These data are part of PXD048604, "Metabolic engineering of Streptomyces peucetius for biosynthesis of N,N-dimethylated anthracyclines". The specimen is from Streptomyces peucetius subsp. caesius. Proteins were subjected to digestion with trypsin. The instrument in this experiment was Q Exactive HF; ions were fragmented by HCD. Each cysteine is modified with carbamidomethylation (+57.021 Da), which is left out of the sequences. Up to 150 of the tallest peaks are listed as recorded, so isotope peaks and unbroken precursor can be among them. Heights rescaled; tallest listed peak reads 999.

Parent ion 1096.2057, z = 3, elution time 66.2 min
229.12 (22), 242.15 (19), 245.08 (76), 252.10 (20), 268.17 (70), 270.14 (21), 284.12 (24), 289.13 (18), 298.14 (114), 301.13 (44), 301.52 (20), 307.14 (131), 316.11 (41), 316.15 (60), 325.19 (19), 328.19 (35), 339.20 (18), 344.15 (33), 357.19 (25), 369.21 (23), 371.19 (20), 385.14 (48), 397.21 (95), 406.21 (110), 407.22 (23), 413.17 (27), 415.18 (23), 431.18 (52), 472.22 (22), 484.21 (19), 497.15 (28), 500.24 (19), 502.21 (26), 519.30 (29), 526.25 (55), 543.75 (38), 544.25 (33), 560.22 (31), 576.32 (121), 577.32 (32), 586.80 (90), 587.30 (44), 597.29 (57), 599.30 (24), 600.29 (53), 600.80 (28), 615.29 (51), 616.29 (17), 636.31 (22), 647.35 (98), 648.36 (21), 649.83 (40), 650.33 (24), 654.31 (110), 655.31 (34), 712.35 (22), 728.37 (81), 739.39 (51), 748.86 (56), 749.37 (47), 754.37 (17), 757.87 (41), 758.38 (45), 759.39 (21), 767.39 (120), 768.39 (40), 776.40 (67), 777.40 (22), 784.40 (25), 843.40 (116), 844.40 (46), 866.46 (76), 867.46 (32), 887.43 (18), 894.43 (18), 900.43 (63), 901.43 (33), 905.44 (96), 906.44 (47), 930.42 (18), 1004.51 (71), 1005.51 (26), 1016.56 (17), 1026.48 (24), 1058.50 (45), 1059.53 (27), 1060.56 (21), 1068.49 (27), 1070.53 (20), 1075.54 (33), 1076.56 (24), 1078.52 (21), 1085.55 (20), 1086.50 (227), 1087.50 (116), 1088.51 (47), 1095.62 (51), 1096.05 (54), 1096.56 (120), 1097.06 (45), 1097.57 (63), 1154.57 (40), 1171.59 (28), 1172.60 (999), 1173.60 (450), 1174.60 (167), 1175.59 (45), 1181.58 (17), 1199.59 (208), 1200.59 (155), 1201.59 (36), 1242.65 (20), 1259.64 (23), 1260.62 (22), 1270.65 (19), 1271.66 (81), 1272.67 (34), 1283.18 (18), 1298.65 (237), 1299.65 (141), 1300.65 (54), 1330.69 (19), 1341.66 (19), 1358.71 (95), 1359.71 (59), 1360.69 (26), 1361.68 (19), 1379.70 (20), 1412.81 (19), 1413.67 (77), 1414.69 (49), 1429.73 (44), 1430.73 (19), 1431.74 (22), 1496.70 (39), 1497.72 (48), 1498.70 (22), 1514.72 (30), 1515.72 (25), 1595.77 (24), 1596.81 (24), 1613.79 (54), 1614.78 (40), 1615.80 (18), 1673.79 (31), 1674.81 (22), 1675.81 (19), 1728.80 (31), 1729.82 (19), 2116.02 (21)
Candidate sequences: no peptide assigned